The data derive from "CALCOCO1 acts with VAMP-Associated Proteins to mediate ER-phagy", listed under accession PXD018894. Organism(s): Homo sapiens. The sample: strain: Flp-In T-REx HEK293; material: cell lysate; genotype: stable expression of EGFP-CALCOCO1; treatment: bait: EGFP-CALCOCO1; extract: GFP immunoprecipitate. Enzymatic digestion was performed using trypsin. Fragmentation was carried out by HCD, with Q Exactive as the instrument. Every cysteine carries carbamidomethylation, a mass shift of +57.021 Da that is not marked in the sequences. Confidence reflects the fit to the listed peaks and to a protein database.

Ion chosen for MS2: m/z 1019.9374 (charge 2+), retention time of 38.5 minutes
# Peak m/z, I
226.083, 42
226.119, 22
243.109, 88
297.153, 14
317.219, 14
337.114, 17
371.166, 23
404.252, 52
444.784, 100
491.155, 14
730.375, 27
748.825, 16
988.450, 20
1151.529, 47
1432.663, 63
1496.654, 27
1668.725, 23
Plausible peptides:
1. NQQGDPTM[Oxidation]YEEYYSGLK, fairly confident, 95%
2. NQQGDP[Oxidation]TMYEEYYSGLK, doubtful, 5%
The peaks do not settle the modification site.
Formula: C88H127N21O33S; Monoisotopic mass: 2037.8626 Da; Precursor mass error: -1.1 ppm; Intensity explained: 73%; Backbone bonds with an ion: 8 of 16; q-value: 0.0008; Source protein: Transcription initiation factor TFIID subunit 5 (TAF5, Q15542); Residues: 206-222; Observed mass: 2037.860 Da; Peptide ends: one end was not made by the enzyme
Ion assignments under the best match:
- 243.109: b2
- 1432.663: y12-CH4SO
- 404.252: y4
- 1151.529: y9
- 226.083: b2-NH3
- 1496.654: y12
- 730.375: y6
- 371.166: b3
- 1668.725: y14
- 988.450: y8
- 748.825: y12^2
- 317.219: y3